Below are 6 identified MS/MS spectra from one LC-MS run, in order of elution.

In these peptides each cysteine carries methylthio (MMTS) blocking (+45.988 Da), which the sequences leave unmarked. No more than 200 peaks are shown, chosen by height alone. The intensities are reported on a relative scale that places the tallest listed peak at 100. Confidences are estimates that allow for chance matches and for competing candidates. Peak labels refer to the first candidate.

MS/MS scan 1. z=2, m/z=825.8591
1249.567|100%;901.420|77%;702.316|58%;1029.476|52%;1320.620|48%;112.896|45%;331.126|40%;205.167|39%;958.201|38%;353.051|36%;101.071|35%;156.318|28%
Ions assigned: 702.316 is y6; 901.420 is y8 +QA; 1029.476 is y9 +Q; 1249.567 is y11 +GY; 1320.620 is y12 +A; 331.126 is b3 +SDQ; 101.071 is immonium Q
Best hit: SDQAGYQQASDTSHR (90%)

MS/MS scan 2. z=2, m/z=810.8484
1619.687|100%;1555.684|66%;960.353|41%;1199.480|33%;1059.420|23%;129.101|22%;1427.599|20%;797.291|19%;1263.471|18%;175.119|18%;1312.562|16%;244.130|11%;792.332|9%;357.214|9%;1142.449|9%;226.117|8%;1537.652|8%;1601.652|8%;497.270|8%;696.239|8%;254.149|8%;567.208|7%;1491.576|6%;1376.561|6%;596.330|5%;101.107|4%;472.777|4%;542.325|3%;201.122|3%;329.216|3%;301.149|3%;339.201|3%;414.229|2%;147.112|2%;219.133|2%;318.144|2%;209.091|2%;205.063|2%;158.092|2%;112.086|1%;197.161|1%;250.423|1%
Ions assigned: 175.119 is y1 +R; 567.208 is y4 +QCD; 696.239 is y5 +E; 797.291 is y6 +T; 960.353 is y7 +Y; 1059.420 is y8 +V; 1263.471 is y10 +GM(+15.99); 1376.561 is y11 +I; 1491.576 is y12 +D; 244.130 is b2 +KD; 357.214 is b3 +I; 414.229 is b4 +G; 158.092 is y1-NH3; 1199.480 is y10-CH4SO; 226.117 is b2-H2O; 339.201 is b3-H2O; 497.270 is b5-CH4SO; 1312.562 is b11-H2O; 101.107 is a1; 329.216 is a3; 1619.687 is p; 112.086 is immonium R-NH3
Best hit: KDIGM(+15.99)VYTEQCDR via the M+1 peak (99%)

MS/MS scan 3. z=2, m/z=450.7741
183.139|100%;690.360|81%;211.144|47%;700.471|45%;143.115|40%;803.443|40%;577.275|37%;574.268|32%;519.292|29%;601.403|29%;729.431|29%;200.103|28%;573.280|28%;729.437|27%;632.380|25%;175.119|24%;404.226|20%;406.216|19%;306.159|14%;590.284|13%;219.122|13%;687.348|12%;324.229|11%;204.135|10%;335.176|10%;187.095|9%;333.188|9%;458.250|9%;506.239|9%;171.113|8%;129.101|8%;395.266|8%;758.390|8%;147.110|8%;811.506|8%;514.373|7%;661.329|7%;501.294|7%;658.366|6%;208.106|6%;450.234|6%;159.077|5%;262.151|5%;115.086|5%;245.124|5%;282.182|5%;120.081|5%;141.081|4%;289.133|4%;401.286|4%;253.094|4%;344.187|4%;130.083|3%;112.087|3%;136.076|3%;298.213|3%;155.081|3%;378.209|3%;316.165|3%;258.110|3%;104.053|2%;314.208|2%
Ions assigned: 147.110 is y1 +K; 204.135 is y2 +G; 335.176 is y3 +M; 406.216 is y4 +A; 519.292 is y5 +I; 632.380 is y6 +L; 729.431 is y7 +P; 171.113 is b2 +AV; 129.101 is y1-H2O; 143.115 is a2; 104.053 is immonium M
Best hit: AVPLIAMGK via the M+1 peak (99%)

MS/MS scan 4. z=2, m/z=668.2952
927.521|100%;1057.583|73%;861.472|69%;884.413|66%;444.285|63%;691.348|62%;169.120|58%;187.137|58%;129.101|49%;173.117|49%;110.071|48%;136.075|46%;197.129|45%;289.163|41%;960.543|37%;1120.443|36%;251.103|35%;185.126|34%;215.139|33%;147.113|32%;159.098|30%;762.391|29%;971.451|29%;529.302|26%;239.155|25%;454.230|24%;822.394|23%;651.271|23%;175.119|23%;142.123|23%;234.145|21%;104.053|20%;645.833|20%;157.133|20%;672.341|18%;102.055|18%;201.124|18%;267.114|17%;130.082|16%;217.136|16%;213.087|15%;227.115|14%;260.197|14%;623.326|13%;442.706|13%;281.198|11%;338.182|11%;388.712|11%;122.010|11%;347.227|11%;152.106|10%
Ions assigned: 147.113 is y1 +K; 234.145 is y2 +S; 454.230 is y4 +YG; 672.341 is y6 +FA; 884.413 is y8 +PD; 971.451 is y9 +S; 1120.443 is y10 +C; 215.139 is b2 +LT; 129.101 is y1-H2O; 197.129 is b2-H2O; 136.075 is immonium Y
Best hit: LTCSPDFAYGSK via the M+1 peak (99%)

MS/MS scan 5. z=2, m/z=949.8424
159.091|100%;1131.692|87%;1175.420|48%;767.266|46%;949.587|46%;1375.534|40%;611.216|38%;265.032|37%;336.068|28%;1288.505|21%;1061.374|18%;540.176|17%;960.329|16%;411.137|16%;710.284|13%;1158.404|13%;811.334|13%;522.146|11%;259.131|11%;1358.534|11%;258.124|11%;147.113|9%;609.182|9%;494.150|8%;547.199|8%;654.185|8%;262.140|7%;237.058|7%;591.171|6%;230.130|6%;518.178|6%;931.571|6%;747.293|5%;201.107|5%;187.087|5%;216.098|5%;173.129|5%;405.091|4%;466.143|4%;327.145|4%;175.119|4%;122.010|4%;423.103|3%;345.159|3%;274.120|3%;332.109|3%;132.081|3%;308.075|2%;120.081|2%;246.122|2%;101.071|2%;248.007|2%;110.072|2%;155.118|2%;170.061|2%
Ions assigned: 147.113 is y1 +K; 262.140 is y2 +D; 411.137 is y3 +C; 540.176 is y4 +E; 611.216 is y5 +A; 710.284 is y6 +V; 811.334 is y7 +T; 960.329 is y8 +C; 1061.374 is y9 +T; 1175.420 is y10 +N; 1288.505 is y11 +I; 1375.534 is y12 +S; 265.032 is b2 +CD; 336.068 is b3 +A; 522.146 is b4 +W; 609.182 is b5 +S; 1158.404 is y10-NH3; 591.171 is b5-H2O; 122.010 is a1; 308.075 is a3; 494.150 is a4; 216.098 is internal-NT; 230.130 is internal-AW-CO; 246.122 is internal-WS-CO; 258.124 is internal-AW; 274.120 is internal-WS; 466.143 is internal-NTCT; 159.091 is immonium W
Best hit: CDAWSINTCTVAECDK via the M+2 peak (99%)

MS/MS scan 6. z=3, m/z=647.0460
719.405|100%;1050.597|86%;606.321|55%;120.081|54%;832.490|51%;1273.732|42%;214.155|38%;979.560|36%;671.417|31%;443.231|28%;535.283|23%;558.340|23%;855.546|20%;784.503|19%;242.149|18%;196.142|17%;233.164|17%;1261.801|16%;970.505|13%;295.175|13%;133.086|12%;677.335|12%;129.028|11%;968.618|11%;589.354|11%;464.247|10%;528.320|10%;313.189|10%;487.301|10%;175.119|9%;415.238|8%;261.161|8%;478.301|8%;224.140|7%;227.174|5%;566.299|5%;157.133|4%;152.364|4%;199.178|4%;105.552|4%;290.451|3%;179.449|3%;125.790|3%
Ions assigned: 175.119 is y1 +R; 487.301 is y4 +QAI; 558.340 is y5 +A; 671.417 is y6 +I; 784.503 is y7 +I; 855.546 is y8 +A; 968.618 is y9 +L; 1261.801 is y12 +PPV; 261.161 is b2 +FL; 677.335 is b6; 970.505 is b9 +PPV; 233.164 is a2; 313.189 is internal-IAQ; 478.301 is internal-PPVLA; 120.081 is immonium F
Best hit: FLGDLMPPVLAIIAQAIR via the M+1 peak (99%)

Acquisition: Origin (species): Acipenser baerii. Digestion was done with trypsin. Data acquired on Orbitrap Exploris 480.